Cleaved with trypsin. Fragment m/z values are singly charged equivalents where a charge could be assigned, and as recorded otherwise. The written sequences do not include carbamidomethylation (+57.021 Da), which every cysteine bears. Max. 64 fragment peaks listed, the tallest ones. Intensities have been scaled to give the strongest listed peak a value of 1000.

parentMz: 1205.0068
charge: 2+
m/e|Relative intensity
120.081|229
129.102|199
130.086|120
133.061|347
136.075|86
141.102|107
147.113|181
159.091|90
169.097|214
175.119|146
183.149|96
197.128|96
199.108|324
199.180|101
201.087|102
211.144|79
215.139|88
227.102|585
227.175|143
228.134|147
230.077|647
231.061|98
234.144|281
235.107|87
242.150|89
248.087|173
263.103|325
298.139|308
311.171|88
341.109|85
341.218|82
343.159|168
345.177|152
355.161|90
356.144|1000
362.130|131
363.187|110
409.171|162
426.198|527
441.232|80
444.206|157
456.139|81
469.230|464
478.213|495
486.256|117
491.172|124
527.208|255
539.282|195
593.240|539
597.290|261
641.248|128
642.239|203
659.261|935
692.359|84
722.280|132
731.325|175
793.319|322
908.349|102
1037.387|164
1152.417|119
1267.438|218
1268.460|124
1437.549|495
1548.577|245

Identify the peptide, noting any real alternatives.
* FDIPEELQGIDDEDAEN(deam)DESK, 0.99

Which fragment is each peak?
ion	m/z
y1 +K	147.113
y2 +S	234.144
y3 +E	363.187
y4 +D	478.213
y5 +N(deam)	593.240
y6 +E	722.280
y7 +A	793.319
y8 +D	908.349
y9 +E	1037.387
y10 +D	1152.417
y11 +D	1267.438
y13 +GI	1437.549
b2 +FD	263.103
b6	731.325
y1-H2O	129.102
y1-NH3	130.086
y3-H2O	345.177
y14-NH3	1548.577
a2	235.107
int. PEE	356.144
int. IPEE	469.230
int. PEELQ	597.290
imm(F)	120.081

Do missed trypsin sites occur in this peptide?
None.

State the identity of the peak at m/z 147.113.
m/z 147.113 corresponds to y1, i.e. the last residue (K), charge 1+.

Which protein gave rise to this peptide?
Nucleolar GTP-binding protein 2 (SFRICE_030106, A0A2H1WTS7, Spodoptera frugiperda), residues 549 to 569; the same sequence is also encoded elsewhere (other genes: 1).

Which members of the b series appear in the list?
b2 and b6.